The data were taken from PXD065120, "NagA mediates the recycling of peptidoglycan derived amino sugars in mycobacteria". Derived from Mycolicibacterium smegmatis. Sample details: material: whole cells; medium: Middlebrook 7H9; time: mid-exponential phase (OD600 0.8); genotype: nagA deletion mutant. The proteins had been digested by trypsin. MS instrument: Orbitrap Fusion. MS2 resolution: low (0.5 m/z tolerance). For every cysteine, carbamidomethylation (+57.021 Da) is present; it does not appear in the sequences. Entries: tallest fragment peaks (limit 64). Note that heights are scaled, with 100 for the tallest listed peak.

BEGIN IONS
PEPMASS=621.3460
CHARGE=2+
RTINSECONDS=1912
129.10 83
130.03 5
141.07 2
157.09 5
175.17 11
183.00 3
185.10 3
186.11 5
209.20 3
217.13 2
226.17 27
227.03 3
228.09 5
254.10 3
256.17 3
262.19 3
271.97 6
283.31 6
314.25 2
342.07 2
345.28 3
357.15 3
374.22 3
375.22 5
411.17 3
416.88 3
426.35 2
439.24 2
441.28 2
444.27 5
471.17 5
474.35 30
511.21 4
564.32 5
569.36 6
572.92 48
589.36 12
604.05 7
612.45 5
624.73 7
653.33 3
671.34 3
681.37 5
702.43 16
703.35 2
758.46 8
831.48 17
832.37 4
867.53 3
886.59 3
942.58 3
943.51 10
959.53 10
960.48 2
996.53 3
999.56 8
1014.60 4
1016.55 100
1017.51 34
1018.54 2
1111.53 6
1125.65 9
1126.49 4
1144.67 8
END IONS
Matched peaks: y9 at 1016.55 | y10^2+ at 572.92 | y9 iso1 at 1017.51 | y4 at 474.35 | b2 at 226.17 | y7 at 831.48 | y6 at 702.43 | y5 at 589.36 | y1 at 175.17 | y8 at 959.53 | y9-NH3 at 999.56 | y10 at 1144.67 | b3 at 283.31 | y1-H2O at 157.09 | y3 at 375.22 | parent-H2O^2+ at 612.45 | y7 iso1 at 832.37 | y2 at 262.19 | b6 at 653.33 | b4 at 411.17 | b8 at 867.53 | y8-NH3 at 942.58 | y3-H2O at 357.15 | b2-NH3 at 209.20 | y8 iso1 at 960.48 | y6 iso1 at 703.35
Peptide matches:
1. PKGQELDVLSR (near certain, 99%)
Molecular formula: C53H92N16O18; Theoretical neutral mass: 1240.6776 Da; Cleavages seen: 10 of 10; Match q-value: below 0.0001; From protein: Helix-turn-helix motif (MSMEG_5136, A0R2J4); Protein positions: 2-12; Protein's organism: Mycolicibacterium smegmatis; Observed mass: 1240.677 Da; Order not fixed by the main ion series: none